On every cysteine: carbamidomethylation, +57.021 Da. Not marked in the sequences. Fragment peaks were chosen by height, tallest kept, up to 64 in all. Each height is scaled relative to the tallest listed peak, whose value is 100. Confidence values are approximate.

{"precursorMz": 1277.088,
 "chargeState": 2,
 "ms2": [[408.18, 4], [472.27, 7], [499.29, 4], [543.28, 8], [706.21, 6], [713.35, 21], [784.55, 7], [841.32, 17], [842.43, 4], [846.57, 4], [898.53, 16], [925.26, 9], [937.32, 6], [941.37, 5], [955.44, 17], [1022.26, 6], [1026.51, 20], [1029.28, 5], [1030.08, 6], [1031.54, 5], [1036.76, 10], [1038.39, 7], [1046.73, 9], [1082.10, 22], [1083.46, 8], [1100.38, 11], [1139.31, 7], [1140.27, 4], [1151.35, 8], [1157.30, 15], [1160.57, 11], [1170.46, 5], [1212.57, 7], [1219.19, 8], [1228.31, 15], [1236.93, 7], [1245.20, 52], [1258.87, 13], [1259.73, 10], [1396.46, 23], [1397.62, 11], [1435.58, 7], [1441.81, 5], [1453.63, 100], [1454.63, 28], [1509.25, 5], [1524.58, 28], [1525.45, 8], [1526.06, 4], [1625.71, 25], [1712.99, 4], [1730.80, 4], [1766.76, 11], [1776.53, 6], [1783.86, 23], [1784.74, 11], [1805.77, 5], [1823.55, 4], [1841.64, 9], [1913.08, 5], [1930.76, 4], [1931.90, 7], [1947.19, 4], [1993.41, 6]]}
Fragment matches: 472.27 y4; 543.28 y5 +A; 713.35 y7 +GL; 784.55 y8 +A; 841.32 y9 +G; 898.53 y10 +G; 955.44 y11 +G; 1026.51 y12 +A; 1212.57 y14 +GE; 1396.46 y16 +PS; 1453.63 y17 +G; 1524.58 y18 +A; 1625.71 y19 +T; 1783.86 y21 +GT; 1930.76 y22 +M[+15.9949]; 1030.08 y23++ +Q; 1029.28 b9; 1100.38 b10 +A; 1157.30 b11 +G; 937.32 y11-H2O; 1435.58 y17-H2O; 1766.76 y21-NH3; 1083.46 b10-NH3; 1139.31 b11-H2O; 1823.55 b20-NH3; 842.43 y9 iso1; 1397.62 y16 iso1; 1454.63 y17 iso1; 1525.45 y18 iso1; 1784.74 y21 iso1
Putative peptide: SM[+15.9949]FLQM[+15.9949]GTTAGPSGEAGGGAGLAEAPR
Posterior probability: 99%
Molecular formula: C105H169N31O39S2 | Explained intensity: 62% | Backbone bonds with an ion: 16 of 26 | Source protein: Neurabin-2 (PPP1R9B, Q96SB3) | Residues: 59-85 | Species: Homo sapiens | Observed mass: 2552.161 Da | Order not fixed by the main ion series: S1-L4, G7-T8, P12-S13, G14-E15, G21-L22, E24-R27

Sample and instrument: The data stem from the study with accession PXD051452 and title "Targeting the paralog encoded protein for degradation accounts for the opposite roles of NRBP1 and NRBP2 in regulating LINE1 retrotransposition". In terms of species, the sample is from Homo sapiens. Proteolytic enzyme: trypsin. MS2 resolution: low (0.5 m/z tolerance).